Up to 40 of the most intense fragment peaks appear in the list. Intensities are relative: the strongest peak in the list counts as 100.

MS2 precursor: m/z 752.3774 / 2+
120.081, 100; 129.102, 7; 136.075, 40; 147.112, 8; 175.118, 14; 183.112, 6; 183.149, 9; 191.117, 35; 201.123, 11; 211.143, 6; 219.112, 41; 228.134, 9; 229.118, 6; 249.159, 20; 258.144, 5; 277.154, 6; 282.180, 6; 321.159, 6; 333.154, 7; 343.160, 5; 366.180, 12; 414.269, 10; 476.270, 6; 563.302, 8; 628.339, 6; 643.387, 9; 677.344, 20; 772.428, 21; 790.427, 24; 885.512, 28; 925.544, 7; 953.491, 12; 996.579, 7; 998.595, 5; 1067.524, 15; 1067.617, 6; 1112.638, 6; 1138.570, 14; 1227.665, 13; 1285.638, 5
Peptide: FAFANYINSSLEK [0.99]
PTMs: none
Formula: C70H102N16O21
Explained intensity: 71%
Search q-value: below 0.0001
Organism: Sparus aurata
Residues the ladder does not order: F1-A2, S10-E12
Fragment ions: 120.081: imm F, 219.112: b2, 136.075: imm Y, 191.117: a2, 790.427: y7, 249.159: int YI-28, 677.344: y6, 1067.524: y9, 1138.570: y10, 953.491: y8, 366.180: b3, 201.123: int SL, 228.134: int IN, 147.112: y1, 563.302: y5, 129.102: y1-18, 333.154: int FAN, 277.154: int YI, 476.270: y4, 183.112: int SL-18, 1285.638: y11, 258.144: y2-18

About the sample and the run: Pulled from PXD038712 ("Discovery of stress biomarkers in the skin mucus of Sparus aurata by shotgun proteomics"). The sample was obtained from Sparus aurata. Experimental condition: material: skin mucus; treatment: repeated net-handling. The proteins underwent trypsin digestion. The peptides were measured on Q Exactive.